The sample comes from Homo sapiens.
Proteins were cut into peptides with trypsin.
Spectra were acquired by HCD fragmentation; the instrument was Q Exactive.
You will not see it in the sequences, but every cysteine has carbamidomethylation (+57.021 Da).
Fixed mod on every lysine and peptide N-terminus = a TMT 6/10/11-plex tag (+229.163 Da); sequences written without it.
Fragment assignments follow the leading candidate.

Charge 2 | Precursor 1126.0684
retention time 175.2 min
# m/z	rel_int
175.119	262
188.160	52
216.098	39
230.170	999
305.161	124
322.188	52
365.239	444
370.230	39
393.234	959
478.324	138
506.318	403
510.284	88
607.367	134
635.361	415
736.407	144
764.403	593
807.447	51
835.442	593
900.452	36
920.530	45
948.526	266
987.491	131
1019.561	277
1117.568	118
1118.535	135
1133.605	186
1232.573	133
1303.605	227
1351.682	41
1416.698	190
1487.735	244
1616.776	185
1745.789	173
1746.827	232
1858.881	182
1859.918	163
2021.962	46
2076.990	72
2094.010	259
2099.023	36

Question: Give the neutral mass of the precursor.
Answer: Multiplying (m/z − 1.00728) by 2 gives a neutral mass of 2250.122 Da.

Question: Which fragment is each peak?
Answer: 175.119 y1 +R | 322.188 y2 +F | 900.452 y7 | 987.491 y8 +S | 1118.535 y9 +M | 1232.573 y10 +N | 1303.605 y11 +A | 1416.698 y12 +L | 1487.735 y13 +A | 1616.776 y14 +E | 393.234 b1 +Y | 506.318 b2 +I | 635.361 b3 +E | 764.403 b4 +E | 835.442 b5 +A | 948.526 b6 +L | 1019.561 b7 +A | 1133.605 b8 +N | 1351.682 b10 +MS | 305.161 y2-NH3 | 365.239 a1 | 478.324 a2 | 607.367 a3 | 736.407 a4 | 807.447 a5 | 920.530 a6 | 216.098 internal SQ | 230.170 whole tag

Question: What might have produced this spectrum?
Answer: YIEEALANMSSQTYVFR
Posterior probability: 99%

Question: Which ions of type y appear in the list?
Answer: y1, y2, y7, y8, y9, y10, y11, y12, y13 and y14.

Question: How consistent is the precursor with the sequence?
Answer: That is an error of +1.3 ppm, since the calculated m/z is 1126.0670.

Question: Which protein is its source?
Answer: Antiviral innate immune response effector IFIT1 (IFIT1, P09914), residues 239 to 255.

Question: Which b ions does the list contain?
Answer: b1, b2, b3, b4, b5, b6, b7, b8 and b10.